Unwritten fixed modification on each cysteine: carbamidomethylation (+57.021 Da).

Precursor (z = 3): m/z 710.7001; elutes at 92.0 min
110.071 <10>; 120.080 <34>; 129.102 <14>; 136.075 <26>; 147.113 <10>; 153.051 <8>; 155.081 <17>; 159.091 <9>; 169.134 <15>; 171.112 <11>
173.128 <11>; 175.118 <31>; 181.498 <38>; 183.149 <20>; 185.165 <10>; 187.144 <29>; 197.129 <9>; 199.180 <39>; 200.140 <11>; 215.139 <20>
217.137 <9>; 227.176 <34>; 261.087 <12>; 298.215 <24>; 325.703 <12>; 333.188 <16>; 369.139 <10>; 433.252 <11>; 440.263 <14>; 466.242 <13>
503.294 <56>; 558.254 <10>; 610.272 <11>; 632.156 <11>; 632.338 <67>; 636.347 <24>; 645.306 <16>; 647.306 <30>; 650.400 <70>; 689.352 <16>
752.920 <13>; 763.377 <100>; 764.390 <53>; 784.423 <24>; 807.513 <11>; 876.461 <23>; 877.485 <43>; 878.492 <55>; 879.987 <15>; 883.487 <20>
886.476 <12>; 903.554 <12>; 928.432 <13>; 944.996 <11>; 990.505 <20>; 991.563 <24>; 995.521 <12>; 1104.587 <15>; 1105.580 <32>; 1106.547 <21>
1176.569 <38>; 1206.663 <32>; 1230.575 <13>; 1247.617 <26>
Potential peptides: {"ILAVADSNVAADNLMEGLSAR": "confident, 99%"}
Elemental formula: C89H152N26O32S
Theoretical neutral mass: 2129.0787 Da
Error: -0.1 ppm
Bonds covered: 12 of 20
Protein match: AAA family protein (TGME49_211690, S8GHS9)
Protein positions: 1057-1077
Organism: Toxoplasma gondii
Neutral mass: 2129.078 Da
Fragment matches: 175.118 is y1; 333.188 is y3; 503.294 is y5; 632.338 is y6; 763.377 is y7; 876.461 is y8; 990.505 is y9; 1176.569 is y11; 1247.617 is y12; 227.176 is b2; 298.215 is b3; 784.423 is b8; 883.487 is b9; 1230.575 is y12-17; 199.180 is a2

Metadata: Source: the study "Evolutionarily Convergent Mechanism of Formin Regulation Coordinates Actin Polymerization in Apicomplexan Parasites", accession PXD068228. The sample originates from Toxoplasma gondii ME49. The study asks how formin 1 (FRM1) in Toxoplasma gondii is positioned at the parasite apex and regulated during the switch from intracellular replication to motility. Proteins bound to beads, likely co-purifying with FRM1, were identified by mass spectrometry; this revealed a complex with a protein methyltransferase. Sample details: strain: ME49; extract: in-gel tryptic digest. Protein cleavage by trypsin. The peptides were measured on Orbitrap Eclipse.